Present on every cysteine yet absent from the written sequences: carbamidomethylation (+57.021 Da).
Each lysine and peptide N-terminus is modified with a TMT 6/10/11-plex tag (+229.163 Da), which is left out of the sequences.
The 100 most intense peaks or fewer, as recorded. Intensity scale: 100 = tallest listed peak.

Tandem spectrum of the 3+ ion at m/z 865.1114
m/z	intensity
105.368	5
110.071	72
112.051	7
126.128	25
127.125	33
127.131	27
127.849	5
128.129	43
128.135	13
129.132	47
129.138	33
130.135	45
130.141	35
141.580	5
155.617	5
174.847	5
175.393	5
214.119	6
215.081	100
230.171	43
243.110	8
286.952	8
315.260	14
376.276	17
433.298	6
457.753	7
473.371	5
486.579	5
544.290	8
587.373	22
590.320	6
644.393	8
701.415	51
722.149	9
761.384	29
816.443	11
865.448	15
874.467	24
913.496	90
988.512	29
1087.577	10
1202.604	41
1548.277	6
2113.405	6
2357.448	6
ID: ISCGGGINVDVNQHPDGGPGGK
How sure: 0.99
Alternative assignments: none found
PTMs: only the fixed ones
Calculated monoisotopic mass: 2592.3120 Da
Protein: Zinc finger protein 503 (ZNF503, Q96F45)
Protein positions: 284-305
Organism: Homo sapiens
Observed mass: 2592.312 Da
Residues the ladder does not order: I1-C3, V11-H14, P19-G20
Peak labels: 376.276 y1, 433.298 y2, 587.373 y4, 644.393 y5, 701.415 y6, 816.443 y7, 913.496 y8, 590.320 b3, 761.384 b6, 874.467 b7, 988.512 b8, 1087.577 b9, 1202.604 b10, 315.260 a1, 214.119 int(NV), 243.110 int(NQ), 110.071 Imm-H, 230.171 intact tag, 126.128 reporter ion, 127.125 reporter ion, 127.131 reporter ion, 128.129 reporter ion, 128.135 reporter ion, 129.132 reporter ion, 129.138 reporter ion, 130.135 reporter ion, 130.141 reporter ion

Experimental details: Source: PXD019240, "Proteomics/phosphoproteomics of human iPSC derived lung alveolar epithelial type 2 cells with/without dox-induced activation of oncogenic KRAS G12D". This sample is of Homo sapiens origin. Sample conditions: strain: iPSC line with NKX2-1 GFP and SFTPC tdTomato reporters; material: iPSC-derived alveolar epithelial type 2 cells; genotype: doxycycline-inducible KRAS G12D in AAVS1; extract: whole proteome; tmt mix: doxycycline vs vehicle. The peptides come from proteins digested with trypsin. Acquisition instrument: Q Exactive HF-X. Fragment m/z values are singly charged equivalents where a charge could be assigned, and as recorded otherwise.